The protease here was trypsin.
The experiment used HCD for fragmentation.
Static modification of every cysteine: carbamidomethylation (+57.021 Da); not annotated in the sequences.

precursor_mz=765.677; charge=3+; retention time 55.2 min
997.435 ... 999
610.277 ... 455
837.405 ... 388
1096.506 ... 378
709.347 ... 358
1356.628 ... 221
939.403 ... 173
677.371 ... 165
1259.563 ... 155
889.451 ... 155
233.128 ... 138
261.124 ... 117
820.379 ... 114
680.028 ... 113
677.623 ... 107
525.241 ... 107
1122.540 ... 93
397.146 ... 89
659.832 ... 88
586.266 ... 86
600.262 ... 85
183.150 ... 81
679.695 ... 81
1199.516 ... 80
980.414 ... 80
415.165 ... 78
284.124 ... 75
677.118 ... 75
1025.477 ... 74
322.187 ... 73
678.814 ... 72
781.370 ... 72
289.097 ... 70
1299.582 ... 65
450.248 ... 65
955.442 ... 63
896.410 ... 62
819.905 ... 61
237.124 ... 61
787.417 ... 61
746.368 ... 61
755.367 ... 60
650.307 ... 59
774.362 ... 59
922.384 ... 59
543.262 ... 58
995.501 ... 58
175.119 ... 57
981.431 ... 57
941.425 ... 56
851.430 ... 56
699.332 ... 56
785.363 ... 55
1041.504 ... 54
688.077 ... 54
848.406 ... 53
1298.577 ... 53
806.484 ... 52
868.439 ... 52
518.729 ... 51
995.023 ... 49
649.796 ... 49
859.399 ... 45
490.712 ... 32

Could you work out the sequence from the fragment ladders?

The precursor at m/z 765.677, charge 3+, has a neutral mass of 2294.009 Da.

y ladder from the C-terminus, baseline water + proton = 19.018:
y1 175.119: +156.101 = R
y2 322.187: +147.068 = F
y3 450.248: +128.061 = Q
y4 610.277: +160.029 = C(+57.02)
y5 709.347: +99.070 = V
y6 837.405: +128.058 = Q
y7 997.435: +160.030 = C(+57.02)
y8 1096.506: +99.071 = V
y9 1259.563: +163.057 = Y
y10 1356.628: +97.065 = P
Taking the last y ion from MH+ leaves 938.39 = an open gap

b ions, from the N-terminus, starting at a proton (1.007):
b? 397.146: +396.139 = an open gap
b? 525.241: +128.095 = K
b? 939.403: +414.162 = an open gap
b? 1199.516: +260.113 = a gap (could be L/I + M(+15.99), or P + Y, in either order)
b? 1298.577: +99.061 = V

These steps get as far as [396.139]K[414.162]PYVCQVCQFR, leaving the gaps open.

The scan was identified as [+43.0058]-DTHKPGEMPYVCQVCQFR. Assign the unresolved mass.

Gap 396.139 -> [+43.0058]-DTH (396.139)
Gap 414.162 -> PGEM (414.157)
Its calculated mass is 2294.003 Da, and the precursor gives 2294.009.

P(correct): 0.99
Marked peaks: {"175.119": "y1", "233.128": "internal PY-CO", "261.124": "internal PY", "284.124": "internal PGE", "289.097": "internal CQ", "322.187": "y2", "397.146": "b3", "415.165": "internal PGEM", "450.248": "y3", "490.712": "y7-NH3 2+", "518.729": "b9 2+", "525.241": "b4", "600.262": "b10 2+", "610.277": "y4", "649.796": "b11 2+", "678.814": "y10 2+", "709.347": "y5", "820.379": "y6-NH3", "837.405": "y6", "939.403": "b8", "941.425": "y15-NH3 2+", "980.414": "y7-NH3", "997.435": "y7", "1096.506": "y8", "1199.516": "b10", "1259.563": "y9", "1298.577": "b11", "1299.582": "b11 isotope", "1356.628": "y10"}